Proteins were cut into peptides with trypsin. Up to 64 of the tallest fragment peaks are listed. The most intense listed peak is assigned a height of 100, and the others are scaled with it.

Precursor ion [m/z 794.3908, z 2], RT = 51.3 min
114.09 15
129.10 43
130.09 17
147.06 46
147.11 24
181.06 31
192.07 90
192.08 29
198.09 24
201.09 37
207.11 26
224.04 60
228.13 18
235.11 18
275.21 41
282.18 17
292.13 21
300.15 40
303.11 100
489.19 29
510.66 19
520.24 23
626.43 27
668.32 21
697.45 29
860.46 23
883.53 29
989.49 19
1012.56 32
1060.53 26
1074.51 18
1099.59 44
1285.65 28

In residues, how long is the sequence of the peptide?
A total of 14 residues.

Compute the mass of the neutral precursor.
M = (m/z − 1.00728) × 2 = 1586.767 Da.

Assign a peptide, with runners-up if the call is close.
C(+71.04)QWSEADAPLAVVK
ID confidence: high, 99%

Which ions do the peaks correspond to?
303.11 -> b2; 147.06 -> a1; 1099.59 -> y11; 129.10 -> y1-18; 1012.56 -> y10; 883.53 -> y9; 697.45 -> y7; 489.19 -> b3; 1285.65 -> y12; 626.43 -> y6; 147.11 -> y1; 130.09 -> y1-17; 282.18 -> APL internal

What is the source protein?
Scaffold attachment factor B1 (Safb, D3YXK2), residues 303 to 316; the same sequence is also encoded elsewhere (other genes: 2).